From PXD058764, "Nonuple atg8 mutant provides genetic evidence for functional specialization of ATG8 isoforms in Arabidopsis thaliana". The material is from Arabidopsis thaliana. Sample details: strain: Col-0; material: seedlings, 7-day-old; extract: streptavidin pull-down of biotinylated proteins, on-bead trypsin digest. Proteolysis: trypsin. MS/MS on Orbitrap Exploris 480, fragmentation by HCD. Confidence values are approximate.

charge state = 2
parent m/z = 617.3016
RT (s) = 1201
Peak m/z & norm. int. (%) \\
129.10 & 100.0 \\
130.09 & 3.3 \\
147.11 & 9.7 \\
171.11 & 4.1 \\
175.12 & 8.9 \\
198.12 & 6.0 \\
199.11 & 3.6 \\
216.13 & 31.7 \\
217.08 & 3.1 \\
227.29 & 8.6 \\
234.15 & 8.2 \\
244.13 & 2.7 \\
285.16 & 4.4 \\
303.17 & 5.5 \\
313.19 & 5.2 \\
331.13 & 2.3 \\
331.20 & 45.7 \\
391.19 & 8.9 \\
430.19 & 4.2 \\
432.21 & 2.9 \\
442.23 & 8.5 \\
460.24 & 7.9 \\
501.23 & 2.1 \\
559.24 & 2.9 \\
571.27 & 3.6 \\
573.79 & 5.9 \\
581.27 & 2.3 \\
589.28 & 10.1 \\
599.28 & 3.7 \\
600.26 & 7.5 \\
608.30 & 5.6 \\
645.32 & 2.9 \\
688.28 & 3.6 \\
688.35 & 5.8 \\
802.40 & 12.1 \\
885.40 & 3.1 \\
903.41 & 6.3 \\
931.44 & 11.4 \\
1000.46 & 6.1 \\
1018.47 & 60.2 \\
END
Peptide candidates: {"SKSENVEEPSK": "firm, 99%"}
Modified residues: none | Chemical formula: C50H84N14O22 | Calculated monoisotopic mass: 1232.5885 Da | Precursor mass error: +0.2 ppm | Share of listed intensity explained: 87% | Order taken from the database: none
Assignments:
* 129.10 = y1-H2O
* 130.09 = y1-NH3
* 147.11 = y1
* 198.12 = b2-H2O
* 199.11 = b2-NH3
* 216.13 = b2
* 217.08 = internal-SE
* 234.15 = y2
* 285.16 = b3-H2O
* 303.17 = b3
* 313.19 = y3-H2O
* 331.13 = internal-SEN
* 331.20 = y3
* 430.19 = internal-SENV
* 432.21 = b4
* 442.23 = y4-H2O
* 460.24 = y4
* 571.27 = y5-H2O
* 573.79 = y10^2
* 589.28 = y5
* 608.30 = prec-H2O^2
* 645.32 = b6
* 688.35 = y6
* 802.40 = y7
* 885.40 = b8-H2O
* 903.41 = b8
* 931.44 = y8
* 1000.46 = b9
* 1018.47 = y9